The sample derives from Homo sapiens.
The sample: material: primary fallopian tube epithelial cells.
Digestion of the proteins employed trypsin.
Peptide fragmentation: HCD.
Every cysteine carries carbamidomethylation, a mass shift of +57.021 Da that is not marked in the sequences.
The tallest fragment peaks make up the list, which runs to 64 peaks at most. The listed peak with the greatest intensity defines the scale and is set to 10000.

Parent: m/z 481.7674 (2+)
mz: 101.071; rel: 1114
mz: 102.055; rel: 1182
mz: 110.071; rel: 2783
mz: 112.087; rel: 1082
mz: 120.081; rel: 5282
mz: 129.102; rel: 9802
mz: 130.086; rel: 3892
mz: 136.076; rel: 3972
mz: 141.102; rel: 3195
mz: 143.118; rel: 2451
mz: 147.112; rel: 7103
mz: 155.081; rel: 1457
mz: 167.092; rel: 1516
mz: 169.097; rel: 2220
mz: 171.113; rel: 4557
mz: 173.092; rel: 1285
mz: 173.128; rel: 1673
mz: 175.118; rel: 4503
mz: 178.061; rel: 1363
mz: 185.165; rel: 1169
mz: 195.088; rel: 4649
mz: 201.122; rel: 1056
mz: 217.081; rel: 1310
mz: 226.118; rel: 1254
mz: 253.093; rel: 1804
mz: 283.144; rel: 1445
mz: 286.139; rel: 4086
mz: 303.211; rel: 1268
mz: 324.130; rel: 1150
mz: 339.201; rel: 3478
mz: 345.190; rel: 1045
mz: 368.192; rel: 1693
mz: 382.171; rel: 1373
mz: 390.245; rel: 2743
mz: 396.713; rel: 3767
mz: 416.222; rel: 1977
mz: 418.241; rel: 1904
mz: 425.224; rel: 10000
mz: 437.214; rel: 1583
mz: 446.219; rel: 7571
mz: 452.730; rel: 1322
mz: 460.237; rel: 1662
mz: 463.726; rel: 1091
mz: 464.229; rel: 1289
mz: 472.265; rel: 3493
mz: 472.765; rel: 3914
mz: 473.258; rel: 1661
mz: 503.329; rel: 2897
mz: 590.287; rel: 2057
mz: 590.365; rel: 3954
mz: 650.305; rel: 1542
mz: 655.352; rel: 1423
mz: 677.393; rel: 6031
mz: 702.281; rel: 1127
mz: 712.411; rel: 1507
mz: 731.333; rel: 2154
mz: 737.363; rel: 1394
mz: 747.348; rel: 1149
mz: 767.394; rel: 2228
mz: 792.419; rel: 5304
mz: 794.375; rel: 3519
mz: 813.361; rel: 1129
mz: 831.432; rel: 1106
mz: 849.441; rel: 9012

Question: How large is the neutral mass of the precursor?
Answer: M = (m/z − 1.00728) × 2 = 961.520 Da.

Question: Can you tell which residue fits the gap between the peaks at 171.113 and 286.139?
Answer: Gap of 115.026 observed, consistent with residue mass 115.027 for aspartate (D).

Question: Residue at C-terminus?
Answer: The residue is lysine (K).

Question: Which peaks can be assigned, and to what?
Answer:
m/z 112.087: Imm-R-NH3
m/z 129.102: y1-H2O
m/z 130.086: y1-NH3
m/z 143.118: a2
m/z 147.112: y1
m/z 171.113: b2
m/z 173.128: SL-CO internal
m/z 201.122: SL internal
m/z 286.139: b3
m/z 303.211: y2
m/z 339.201: y6²⁺
m/z 390.245: y3
m/z 396.713: y7²⁺
m/z 416.222: y8-H2O²⁺
m/z 425.224: y8²⁺
m/z 472.765: precursor-H2O²⁺
m/z 503.329: y4
m/z 590.365: y5
m/z 677.393: y6
m/z 792.419: y7
m/z 831.432: y8-H2O
m/z 849.441: y8

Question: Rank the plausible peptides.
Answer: LGDSSLSRK
Chance of being right: 99%
Other possibilities: none close

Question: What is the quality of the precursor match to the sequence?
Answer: Theory gives m/z 481.7669; the error is then +1.0 ppm.